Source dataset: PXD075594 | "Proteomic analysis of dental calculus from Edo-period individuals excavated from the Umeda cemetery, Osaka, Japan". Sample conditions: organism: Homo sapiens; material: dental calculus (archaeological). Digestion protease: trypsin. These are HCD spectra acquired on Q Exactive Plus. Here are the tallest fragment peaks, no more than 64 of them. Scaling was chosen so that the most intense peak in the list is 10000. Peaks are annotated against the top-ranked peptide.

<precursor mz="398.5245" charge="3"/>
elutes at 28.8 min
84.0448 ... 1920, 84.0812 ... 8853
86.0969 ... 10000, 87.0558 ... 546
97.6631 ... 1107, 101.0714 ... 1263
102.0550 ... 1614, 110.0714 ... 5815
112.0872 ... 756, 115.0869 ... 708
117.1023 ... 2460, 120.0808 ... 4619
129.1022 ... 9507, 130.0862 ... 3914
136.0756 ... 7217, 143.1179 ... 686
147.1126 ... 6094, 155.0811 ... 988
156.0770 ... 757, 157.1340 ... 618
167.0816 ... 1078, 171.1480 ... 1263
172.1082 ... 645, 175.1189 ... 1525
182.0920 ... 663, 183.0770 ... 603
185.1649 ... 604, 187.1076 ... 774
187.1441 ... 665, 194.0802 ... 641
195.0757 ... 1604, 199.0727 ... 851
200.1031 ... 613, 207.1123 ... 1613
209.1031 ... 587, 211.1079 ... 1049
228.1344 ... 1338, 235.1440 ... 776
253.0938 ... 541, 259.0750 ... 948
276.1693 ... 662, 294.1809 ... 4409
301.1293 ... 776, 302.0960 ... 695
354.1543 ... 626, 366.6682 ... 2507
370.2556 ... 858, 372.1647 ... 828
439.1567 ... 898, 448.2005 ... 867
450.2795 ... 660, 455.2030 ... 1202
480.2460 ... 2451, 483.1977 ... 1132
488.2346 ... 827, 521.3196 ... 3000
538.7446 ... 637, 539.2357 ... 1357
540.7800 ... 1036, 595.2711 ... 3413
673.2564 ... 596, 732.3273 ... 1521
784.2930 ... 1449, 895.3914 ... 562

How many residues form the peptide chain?
The peptide is 10 residues long.

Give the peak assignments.
147.1126 → y1+
294.1809 → y2+
480.2460 → y4+
595.2711 → y5+
732.3273 → y6+
366.6682 → y6++
895.3914 → y7+
448.2005 → y7++
228.1344 → b2+
129.1022 → y1-H2O+
130.0862 → y1-NH3+
276.1693 → y2-H2O+
211.1079 → b2-NH3+
253.0938 → int. HN[+0.9840]
301.1293 → int. YH
302.0960 → int. N[+0.9840]GE
372.1647 → int. AYH
439.1567 → int. HN[+0.9840]GE
84.0448 → E-H2O immonium
84.0812 → K-NH3 immonium
86.0969 → L/I immonium
87.0558 → N immonium
102.0550 → E immonium
110.0714 → H immonium
120.0808 → F immonium
136.0756 → Y immonium

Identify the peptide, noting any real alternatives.
1. LNAYHN[+0.9840]GEFK - 99%